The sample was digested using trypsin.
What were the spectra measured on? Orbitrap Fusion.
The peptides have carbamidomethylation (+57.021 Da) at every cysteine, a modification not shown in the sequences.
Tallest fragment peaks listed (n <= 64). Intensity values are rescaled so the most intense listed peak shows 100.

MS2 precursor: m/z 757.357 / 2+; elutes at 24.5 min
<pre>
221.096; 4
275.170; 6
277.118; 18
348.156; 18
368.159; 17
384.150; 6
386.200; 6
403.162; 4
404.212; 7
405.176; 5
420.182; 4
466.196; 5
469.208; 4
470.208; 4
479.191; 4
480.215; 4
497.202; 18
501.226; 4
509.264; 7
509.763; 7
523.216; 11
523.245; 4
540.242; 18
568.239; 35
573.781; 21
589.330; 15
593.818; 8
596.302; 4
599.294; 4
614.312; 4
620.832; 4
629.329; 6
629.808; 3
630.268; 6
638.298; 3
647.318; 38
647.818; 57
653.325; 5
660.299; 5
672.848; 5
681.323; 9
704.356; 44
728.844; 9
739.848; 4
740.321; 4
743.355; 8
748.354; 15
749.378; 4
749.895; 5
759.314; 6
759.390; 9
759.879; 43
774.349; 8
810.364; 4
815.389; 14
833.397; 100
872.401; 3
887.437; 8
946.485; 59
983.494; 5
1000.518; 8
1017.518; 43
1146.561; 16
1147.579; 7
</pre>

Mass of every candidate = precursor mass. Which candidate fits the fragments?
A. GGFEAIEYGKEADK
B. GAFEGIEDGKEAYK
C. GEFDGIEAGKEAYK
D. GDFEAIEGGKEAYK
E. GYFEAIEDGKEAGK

E, that is, GYFEAIEDGKEAGK. b and y ion matches: 1 for A, 2 for B, 1 for C, 1 for D and 17 for E.

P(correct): 99%
Annotation:
* 275.17 = y3
* 404.21 = y4
* 589.33 = y6
* 704.36 = y7
* 833.40 = y8
* 946.49 = y9
* 1017.52 = y10
* 509.26 = y10 2+
* 1146.56 = y11
* 573.78 = y11 2+
* 647.32 = y12 2+
* 728.84 = y13 2+
* 368.16 = b3
* 497.20 = b4
* 568.24 = b5
* 681.32 = b6
* 810.36 = b7
* 386.20 = y4-H2O
* 815.39 = y8-H2O
* 479.19 = b4-H2O
* 469.21 = a4
* 540.24 = a5
* 653.33 = a6
* 748.35 = p-H2O 2+
* 277.12 = int FE
* 348.16 = int FEA
* 509.76 = y10 2+ M+1
* 647.82 = y12 2+ M+1